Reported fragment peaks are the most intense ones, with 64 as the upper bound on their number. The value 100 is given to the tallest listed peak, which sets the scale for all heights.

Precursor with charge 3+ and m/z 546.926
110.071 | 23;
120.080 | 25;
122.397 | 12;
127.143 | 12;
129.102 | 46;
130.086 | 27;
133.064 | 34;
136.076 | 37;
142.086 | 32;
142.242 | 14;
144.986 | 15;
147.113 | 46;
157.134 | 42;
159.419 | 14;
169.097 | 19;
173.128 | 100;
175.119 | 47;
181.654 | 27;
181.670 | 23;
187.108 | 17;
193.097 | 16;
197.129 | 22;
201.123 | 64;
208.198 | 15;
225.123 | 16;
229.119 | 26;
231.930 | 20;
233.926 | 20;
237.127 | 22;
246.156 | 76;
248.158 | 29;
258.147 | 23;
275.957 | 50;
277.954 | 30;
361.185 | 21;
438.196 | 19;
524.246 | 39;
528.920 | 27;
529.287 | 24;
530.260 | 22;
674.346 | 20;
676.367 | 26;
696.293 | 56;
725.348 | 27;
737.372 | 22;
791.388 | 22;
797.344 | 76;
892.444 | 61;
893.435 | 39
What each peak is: y1 (175.119) | y2 (246.156) | y3 (361.185) | y4 (524.246) | y6 (696.293) | y7 (797.344) | b2 (229.119) | b7-H2O (725.348) | a2 (201.123) | int(GTV) (258.147) | immonium Y (136.076)
Possible peptides:
- VELQDGTVTGDYDAR (prob. 0.99)
Mods: none
Elemental formula: C68H107N19O28
Explained intensity: 32%
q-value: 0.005
Taxon: Mycobacterium tuberculosis
Neutral mass: 1637.756 Da
Residues the ladder does not order: V1-E2, L3-V8, G10-D11

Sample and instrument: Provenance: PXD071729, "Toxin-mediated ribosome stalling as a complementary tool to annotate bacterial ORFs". The sample was taken from Mycobacterium tuberculosis H37Rv. Protease used: trypsin. For these measurements the instrument was Orbitrap Eclipse.